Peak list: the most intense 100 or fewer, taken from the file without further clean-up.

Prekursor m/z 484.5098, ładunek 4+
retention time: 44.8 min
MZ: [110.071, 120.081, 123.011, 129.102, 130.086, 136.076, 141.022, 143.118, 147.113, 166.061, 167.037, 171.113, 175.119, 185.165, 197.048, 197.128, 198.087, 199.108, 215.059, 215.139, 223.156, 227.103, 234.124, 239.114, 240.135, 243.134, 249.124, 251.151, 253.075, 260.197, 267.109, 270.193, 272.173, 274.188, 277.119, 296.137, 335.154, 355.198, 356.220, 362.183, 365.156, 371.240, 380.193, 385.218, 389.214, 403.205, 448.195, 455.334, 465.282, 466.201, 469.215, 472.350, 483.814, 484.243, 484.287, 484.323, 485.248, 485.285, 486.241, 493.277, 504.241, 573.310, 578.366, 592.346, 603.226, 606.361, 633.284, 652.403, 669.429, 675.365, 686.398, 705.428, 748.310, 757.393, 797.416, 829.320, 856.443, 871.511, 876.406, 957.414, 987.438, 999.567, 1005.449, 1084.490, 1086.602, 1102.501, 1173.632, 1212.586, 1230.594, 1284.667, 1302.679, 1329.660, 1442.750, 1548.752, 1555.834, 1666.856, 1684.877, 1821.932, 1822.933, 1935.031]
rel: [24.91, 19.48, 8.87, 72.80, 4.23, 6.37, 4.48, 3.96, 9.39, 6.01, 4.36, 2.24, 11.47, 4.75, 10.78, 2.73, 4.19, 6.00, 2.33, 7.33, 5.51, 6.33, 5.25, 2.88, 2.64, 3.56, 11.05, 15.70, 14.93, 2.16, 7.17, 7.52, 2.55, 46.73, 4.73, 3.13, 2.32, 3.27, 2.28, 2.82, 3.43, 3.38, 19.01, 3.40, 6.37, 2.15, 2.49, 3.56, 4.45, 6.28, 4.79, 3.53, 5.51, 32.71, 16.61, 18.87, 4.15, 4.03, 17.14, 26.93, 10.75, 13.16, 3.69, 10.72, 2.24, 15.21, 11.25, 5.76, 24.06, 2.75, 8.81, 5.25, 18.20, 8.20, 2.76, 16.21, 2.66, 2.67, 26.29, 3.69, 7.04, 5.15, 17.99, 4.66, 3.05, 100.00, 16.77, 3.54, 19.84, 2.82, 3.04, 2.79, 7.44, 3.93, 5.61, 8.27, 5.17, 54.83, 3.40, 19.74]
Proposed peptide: LHELLVKPEKDEDDVR
Probability: 0.99
Runners-up: none
Elemental formula: C84H139N23O29
Calculated monoisotopic mass: 1934.0109 Da
Measured neutral mass: 1934.010 Da
Peaks accounted for: 110.071 Imm-H, 175.119 y1, 199.108 int PE-28, 215.139 int EL-28, 223.156 a2, 227.103 int PE, 239.114 int HE-28, 243.134 int EL, 251.151 b2, 267.109 int HE, 274.188 y2, 355.198 int KPE, 356.220 int ELL, 362.183 b3-18, 380.193 b3, 389.214 y3, 465.282 a4, 493.277 b4, 504.241 y4, 578.366 a5, 606.361 b5, 633.284 y5, 705.428 b6, 748.310 y6, 876.406 y7, 987.438 y8-18, 1005.449 y8, 1084.490 y9-18, 1102.501 y9, 1212.586 y10-18, 1230.594 y10, 1329.660 y11, 1442.750 y12, 1555.834 y13, 1666.856 y14-18, 1684.877 y14, 1821.932 y15, 1822.933 y15+i, 1935.031 prec

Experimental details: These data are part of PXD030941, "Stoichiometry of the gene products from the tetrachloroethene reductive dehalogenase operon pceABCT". The proteins were cleaved with trypsin. The spectra were recorded on Orbitrap Exploris 480.